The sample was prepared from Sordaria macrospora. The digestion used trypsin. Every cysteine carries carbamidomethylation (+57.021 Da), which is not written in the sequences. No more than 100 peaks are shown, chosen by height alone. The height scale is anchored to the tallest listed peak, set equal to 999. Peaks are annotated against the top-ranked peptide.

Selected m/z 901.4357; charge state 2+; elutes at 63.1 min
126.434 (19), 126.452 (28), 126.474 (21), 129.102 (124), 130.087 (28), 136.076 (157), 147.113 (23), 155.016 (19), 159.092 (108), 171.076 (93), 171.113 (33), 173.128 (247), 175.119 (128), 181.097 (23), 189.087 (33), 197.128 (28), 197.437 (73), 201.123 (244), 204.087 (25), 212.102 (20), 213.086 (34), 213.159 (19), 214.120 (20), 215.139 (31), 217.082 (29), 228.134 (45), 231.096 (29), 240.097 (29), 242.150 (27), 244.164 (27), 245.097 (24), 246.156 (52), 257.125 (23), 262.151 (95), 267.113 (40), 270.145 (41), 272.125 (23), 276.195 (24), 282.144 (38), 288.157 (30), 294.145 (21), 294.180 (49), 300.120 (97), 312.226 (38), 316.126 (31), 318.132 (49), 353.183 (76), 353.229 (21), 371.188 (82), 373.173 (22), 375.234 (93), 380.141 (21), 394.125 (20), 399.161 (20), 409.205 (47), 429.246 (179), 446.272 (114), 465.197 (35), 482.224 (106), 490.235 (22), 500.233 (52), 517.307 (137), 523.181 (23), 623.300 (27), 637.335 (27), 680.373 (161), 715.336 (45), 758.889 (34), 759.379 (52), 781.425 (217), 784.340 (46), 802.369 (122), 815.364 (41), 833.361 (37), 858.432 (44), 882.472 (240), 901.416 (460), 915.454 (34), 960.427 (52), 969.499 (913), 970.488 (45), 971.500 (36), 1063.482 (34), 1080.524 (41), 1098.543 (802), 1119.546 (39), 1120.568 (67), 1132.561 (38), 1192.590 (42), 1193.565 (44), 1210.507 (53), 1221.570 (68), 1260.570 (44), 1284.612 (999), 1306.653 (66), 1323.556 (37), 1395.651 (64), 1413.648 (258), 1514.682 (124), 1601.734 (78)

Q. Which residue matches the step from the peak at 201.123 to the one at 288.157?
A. The spacing of 87.034 matches serine (S), whose residue mass is 87.032.

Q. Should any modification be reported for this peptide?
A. No.

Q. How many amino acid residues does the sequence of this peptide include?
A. The peptide is 16 residues long.

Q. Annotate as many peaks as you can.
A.
175.119  y1 +R
262.151  y2 +S
375.234  y3 +L
446.272  y4 +A
517.307  y5 +A
680.373  y6 +Y
781.425  y7 +T
882.472  y8 +T
969.499  y9 +S
1098.543  y10 +E
1284.612  y11 +W
1413.648  y12 +E
1514.682  y13 +T
1601.734  y14 +S
201.123  b2 +SL
288.157  b3 +S
833.361  b7
429.246  y4-NH3
1080.524  y10-H2O
1395.651  y12-H2O
270.145  b3-H2O
371.188  b4-H2O
500.233  b5-H2O
815.364  b7-H2O
173.128  a2
171.076  int. ST-H2O
189.087  int. ST
213.086  int. TE-H2O
217.082  int. ES
231.096  int. TE
316.126  int. EW
136.076  imm Y
159.092  imm W

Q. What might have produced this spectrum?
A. SLSTEWESTTYAALSR
Est. probability: 99%

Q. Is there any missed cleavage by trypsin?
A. Zero missed sites.